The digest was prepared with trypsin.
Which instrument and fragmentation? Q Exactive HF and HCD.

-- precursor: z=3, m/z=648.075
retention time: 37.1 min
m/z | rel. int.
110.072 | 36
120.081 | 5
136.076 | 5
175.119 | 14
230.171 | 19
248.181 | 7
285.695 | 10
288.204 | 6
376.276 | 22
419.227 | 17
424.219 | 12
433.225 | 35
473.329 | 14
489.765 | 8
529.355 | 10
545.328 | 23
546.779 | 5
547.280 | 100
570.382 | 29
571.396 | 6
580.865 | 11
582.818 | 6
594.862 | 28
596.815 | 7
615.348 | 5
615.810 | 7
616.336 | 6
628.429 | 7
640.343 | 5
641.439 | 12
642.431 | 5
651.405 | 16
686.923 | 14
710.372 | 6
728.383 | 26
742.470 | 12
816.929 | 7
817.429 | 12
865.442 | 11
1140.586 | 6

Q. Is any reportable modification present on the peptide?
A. The answer is yes: a TMT 6/10/11-plex tag on the N-terminus, a TMT 6/10/11-plex tag on K1 and a TMT 6/10/11-plex tag on K12.

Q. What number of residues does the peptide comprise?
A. Peptide length = 12 residues.

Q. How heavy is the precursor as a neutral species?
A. In daltons, 1941.203, from (m/z − 1.00728) × 3.

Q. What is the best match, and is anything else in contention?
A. (+229.16)-K(+229.16)PFSGNVIAPPK(+229.16) (almost certain, 99%)

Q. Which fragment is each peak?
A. [(376.28, "y1"), (473.33, "y2"), (570.38, "y3"), (285.70, "y3(2+)"), (545.33, "b6(2+)"), (594.86, "b7(2+)"), (651.41, "b8(2+)"), (686.92, "b9(2+)"), (120.08, "F immonium"), (230.17, "tag ion")]
Probably mixed in: (+229.16)-ISVVNVNPTNIRPHSDTPEIR (4+), giving y1 175.12, y2 288.20, b3 529.36, y5 615.35, b4 628.43, b5 742.47